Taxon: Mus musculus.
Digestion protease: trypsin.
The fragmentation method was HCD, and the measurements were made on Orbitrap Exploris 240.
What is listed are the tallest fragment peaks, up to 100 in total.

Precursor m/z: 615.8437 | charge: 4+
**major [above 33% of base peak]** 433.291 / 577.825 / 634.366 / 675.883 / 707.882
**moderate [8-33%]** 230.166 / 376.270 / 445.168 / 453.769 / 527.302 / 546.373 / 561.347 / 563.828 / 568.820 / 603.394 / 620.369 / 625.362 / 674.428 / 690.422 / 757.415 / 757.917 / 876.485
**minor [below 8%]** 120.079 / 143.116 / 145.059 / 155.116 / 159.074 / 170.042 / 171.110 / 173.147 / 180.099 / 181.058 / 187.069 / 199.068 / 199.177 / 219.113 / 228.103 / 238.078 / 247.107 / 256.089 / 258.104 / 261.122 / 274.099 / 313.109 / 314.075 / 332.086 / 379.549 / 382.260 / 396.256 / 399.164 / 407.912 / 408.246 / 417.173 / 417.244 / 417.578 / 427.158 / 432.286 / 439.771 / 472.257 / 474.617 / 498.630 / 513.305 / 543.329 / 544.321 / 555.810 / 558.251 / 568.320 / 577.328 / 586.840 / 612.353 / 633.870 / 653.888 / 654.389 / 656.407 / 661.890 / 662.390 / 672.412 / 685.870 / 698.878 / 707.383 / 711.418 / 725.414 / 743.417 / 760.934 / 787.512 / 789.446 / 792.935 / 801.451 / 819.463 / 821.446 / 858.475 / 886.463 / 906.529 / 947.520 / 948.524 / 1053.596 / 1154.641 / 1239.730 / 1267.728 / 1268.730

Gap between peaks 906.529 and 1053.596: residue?
The interval measures 147.067 and matches phenylalanine (F), residue mass 147.068.

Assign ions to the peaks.
376.27: y(1), 433.29: y(2), 546.37: y(3), 603.39: y(4), 690.42: y(5), 819.46: y(6), 876.49: y(7), 947.52: y(8), 396.26: b(3)(2+), 906.53: b(4), 453.77: b(4)(2+), 1053.60: b(5), 527.30: b(5)(2+), 1154.64: b(6), 577.83: b(6)(2+), 1267.73: b(7), 634.37: b(7)(2+), 707.88: b(8)(2+), 757.42: b(9)(2+), 792.94: b(10)(2+), 821.45: b(11)(2+), 672.41: y(5)-18, 801.45: y(6)-18, 858.48: y(7)-18, 568.82: b(6)-18(2+), 625.36: b(7)-18(2+), 698.88: b(8)-18(2+), 1239.73: a(7), 143.12: internal VA-28, 145.06: internal SG, 159.07: internal GE-28, 171.11: internal VA, 187.07: internal GE, 219.11: internal M[+15.9949]V-28, 247.11: internal M[+15.9949]V, 256.09: internal GES-18, 258.10: internal AGE, 261.12: internal LM[+15.9949], 274.10: internal GES, 120.08: Imm-F, 230.17: cleaved tag, 757.92: b(9)(2+) 13C, 948.52: y(8) 13C, 1268.73: b(7) 13C

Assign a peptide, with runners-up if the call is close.
#1 [+229.1629]-K[+229.1629]GFDFTLM[+15.9949]VAGESGLGK[+229.1629] (very strong, 99%)

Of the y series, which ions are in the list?
y1, y2, y3, y4, y5, y6, y7 and y8.

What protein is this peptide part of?
Septin-4 (Septin4, P28661), residues 141 to 157; number of other genes with the same peptide: 3.

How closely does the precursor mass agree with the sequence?
The deviation from the calculated m/z of 615.8498 is -10.0 ppm.